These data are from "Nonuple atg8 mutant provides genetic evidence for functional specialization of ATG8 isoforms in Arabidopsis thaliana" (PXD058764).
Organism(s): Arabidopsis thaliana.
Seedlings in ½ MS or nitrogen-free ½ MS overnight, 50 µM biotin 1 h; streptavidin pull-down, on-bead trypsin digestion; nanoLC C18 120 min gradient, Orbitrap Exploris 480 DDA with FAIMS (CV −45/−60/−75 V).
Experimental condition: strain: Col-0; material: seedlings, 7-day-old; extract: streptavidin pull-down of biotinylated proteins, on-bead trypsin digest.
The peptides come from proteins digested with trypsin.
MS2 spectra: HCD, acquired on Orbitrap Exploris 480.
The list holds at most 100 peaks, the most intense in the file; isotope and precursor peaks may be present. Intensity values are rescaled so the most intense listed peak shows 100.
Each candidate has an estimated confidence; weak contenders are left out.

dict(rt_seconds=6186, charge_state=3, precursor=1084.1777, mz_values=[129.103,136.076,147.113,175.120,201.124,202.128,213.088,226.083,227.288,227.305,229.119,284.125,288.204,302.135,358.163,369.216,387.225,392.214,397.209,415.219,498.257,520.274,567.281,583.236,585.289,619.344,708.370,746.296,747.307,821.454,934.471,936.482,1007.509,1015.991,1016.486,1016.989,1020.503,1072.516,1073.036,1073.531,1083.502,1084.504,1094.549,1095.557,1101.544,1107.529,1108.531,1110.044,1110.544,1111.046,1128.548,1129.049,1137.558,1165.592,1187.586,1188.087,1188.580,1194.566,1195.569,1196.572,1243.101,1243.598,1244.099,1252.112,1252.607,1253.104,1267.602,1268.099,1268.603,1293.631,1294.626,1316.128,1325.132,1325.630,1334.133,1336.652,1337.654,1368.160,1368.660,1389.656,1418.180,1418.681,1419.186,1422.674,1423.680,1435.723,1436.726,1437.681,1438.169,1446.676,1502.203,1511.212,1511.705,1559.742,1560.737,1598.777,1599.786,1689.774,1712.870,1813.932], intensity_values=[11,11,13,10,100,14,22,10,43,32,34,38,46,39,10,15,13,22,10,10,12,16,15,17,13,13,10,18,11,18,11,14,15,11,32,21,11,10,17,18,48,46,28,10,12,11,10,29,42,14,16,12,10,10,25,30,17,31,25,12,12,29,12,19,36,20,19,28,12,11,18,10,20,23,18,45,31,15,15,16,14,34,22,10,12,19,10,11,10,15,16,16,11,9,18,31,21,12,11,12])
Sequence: ETAITSIAEDPDGHTIYVGNASADLASFDIR as its M+1 isotope
Assignment confidence: very likely, 85%
Next best: other - long shot, 15%
Modifications: none | Molecular formula: C140H217N37O52 | Calculated mass: 3248.5473 Da | Intensity explained: 36% | Bond coverage: 16 of 30
Peaks accounted for: y1 (175.120); y2 (288.204); y6 (708.370); y7 (821.454); y8 (936.482); y9 (1007.509); y10 (1094.549); y11 (1165.592); y13 (1336.652); y14 (1435.723); y15 (1598.777); y21++ (1110.044); y24++ (1267.602); y27++ (1418.180); b3 (302.135); b4 (415.219); b11 (1128.548); b2-H2O (213.088); b3-H2O (284.125); b4-H2O (397.209); b5-H2O (498.257); b6-H2O (585.289); a4 (387.225); immonium Y (136.076); y10 isotope (1095.557); y21++ isotope (1110.544); y21++ 2nd isotope (1111.046); y24++ isotope (1268.099); y24++ 2nd isotope (1268.603); y13 isotope (1337.654); y27++ isotope (1418.681); y27++ 2nd isotope (1419.186); y14 isotope (1436.726); y15 isotope (1599.786)